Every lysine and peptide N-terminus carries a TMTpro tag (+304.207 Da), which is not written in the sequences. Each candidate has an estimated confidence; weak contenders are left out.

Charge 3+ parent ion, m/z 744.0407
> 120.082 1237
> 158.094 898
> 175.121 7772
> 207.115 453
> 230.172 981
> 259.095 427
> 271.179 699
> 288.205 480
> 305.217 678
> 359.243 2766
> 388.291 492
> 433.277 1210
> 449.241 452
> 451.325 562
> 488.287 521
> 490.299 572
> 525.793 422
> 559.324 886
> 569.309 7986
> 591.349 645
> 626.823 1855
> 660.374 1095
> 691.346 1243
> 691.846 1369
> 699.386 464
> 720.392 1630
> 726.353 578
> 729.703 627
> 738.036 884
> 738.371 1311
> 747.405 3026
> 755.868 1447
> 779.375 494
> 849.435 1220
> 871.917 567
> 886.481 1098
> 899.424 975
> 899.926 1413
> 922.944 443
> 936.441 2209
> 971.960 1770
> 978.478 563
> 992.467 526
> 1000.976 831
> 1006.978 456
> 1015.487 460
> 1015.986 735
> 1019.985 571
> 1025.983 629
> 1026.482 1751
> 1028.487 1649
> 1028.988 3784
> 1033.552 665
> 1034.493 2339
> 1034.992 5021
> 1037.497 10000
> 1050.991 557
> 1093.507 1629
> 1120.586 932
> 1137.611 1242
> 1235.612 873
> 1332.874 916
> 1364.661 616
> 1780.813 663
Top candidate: QGTEEEDSFRSTAEALR (99%)
Monoisotopic mass: 2229.0834 Da
Precursor mass error: +7.6 ppm
Bonds covered: 15 of 16
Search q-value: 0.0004
Protein's organism: Mus musculus
Neutral mass: 2229.100 Da
Ion assignments:
Imm-F: 120.082
y1-NH3: 158.094
y1: 175.121
internal EE: 259.095
y2-NH3: 271.179
y2: 288.205
cleaved tag: 305.217
y3: 359.243
b1: 433.277
y4: 488.287
b2: 490.299
y9(2+): 525.793
y5: 559.324
y10(2+): 569.309
b3: 591.349
y11(2+): 626.823
y6: 660.374
y12(2+): 691.346
y12(2+) isotope: 691.846
b4: 720.392
parent-H2O(3+): 738.036
parent-NH3(3+): 738.371
y7: 747.405
y13(2+): 755.868
b5: 849.435
b13(2+): 871.917
y8-NH3: 886.481
y16(2+): 899.424
y16(2+) isotope: 899.926
b14(2+): 936.441
b15(2+): 971.960
b6: 978.478
b16-NH3(2+): 1019.985
y9-NH3: 1033.552
b7: 1093.507
y10-NH3: 1120.586
y10: 1137.611
y11-NH3: 1235.612
y12-NH3: 1364.661
y16-NH3: 1780.813

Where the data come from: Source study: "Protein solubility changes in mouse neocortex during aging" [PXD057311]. The sample was obtained from Mus musculus. Proteolytic enzyme: trypsin. Acquired on Orbitrap Exploris 480 with HCD.